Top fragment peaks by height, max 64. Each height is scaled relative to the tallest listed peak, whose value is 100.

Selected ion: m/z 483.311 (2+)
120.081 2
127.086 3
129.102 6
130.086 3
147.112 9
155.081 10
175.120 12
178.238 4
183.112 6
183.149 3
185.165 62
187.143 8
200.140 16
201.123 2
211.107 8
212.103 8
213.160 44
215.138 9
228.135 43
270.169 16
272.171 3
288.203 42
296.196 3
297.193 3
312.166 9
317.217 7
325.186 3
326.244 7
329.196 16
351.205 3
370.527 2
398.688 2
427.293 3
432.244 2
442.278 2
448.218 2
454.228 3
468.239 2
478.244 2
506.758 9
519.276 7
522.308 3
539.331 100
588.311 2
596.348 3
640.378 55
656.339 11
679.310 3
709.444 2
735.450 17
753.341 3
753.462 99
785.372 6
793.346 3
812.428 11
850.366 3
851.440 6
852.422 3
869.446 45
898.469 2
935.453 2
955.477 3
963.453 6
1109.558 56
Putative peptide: VILTPLPGR 65%; alternatively VILTPIPGR 35%
These differ only by I and L, which have the same mass.
Neutral mass: 964.607 Da
Annotated peaks under the best match:
127.086 int(PG-CO)
155.081 int(PG)
175.120 y1+
185.165 a2+
187.143 int(LT-CO)
213.160 b2+
215.138 int(LT)
270.169 y5++
312.166 y3-NH3+
326.244 b3+
329.196 y3+
427.293 b4+
442.278 y4+
522.308 y5-NH3+
539.331 y5+
640.378 y6+
735.450 y7-H2O+
753.462 y7+

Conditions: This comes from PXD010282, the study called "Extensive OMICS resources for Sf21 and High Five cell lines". The study's record names Spodoptera frugiperda and Trichoplusia ni. The sample: strain: High Five; material: cells; extract: tryptic peptides, high pH reversed-phase prefractionated; method: MaxQuant Andromeda peak list, HCD FTMS. Protease for the digest: trypsin. Peaks come from MaxQuant's processed lists, in which most multiply charged fragments are given as 1+.